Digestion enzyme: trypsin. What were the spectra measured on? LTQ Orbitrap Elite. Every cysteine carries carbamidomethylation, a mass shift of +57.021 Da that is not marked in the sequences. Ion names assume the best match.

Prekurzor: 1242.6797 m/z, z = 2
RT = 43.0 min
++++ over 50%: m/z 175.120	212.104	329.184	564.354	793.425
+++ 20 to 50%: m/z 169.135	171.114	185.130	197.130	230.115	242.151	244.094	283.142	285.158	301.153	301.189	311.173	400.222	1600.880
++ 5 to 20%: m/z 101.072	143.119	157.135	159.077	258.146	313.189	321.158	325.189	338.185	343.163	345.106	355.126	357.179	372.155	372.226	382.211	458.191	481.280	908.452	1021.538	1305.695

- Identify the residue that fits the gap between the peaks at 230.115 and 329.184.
  They sit 99.069 apart, and that matches valine (V) (residue mass 99.068).

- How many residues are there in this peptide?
  Peptide length = 24 residues.

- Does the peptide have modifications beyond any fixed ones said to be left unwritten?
  No modifications to list.

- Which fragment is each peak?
  y1 175.120 | y2 338.185 | y4 564.354 | y7 793.425 | y8 908.452 | y9 1021.538 | y12 1305.695 | y15 1600.880 | b2 159.077 | b3 230.115 | b4 329.184 | b5 400.222 | y2-NH3 321.158 | b3-H2O 212.104 | b4-H2O 311.173 | b5-H2O 382.211 | a4 301.189 | a5 372.226 | int(AV-CO) 143.119 | int(AL-CO) 157.135 | int(PV-CO) 169.135 | int(AV) 171.114 | int(AL) 185.130 | int(PV) 197.130 | int(LQ) 242.151 | int(QD) 244.094 | int(SAV) 258.146 | int(VNA) 285.158 | int(ALQ) 313.189 | int(QPV) 325.189 | int(IDGG) 343.163 | int(DGGD) 345.106 | int(LQD) 357.179 | int(QDQ) 372.155 | int(PVVNA) 481.280 | Q immonium 101.072

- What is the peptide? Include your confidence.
  ASAVALQDQPVVNAVIDGGDIIYR, probability 99%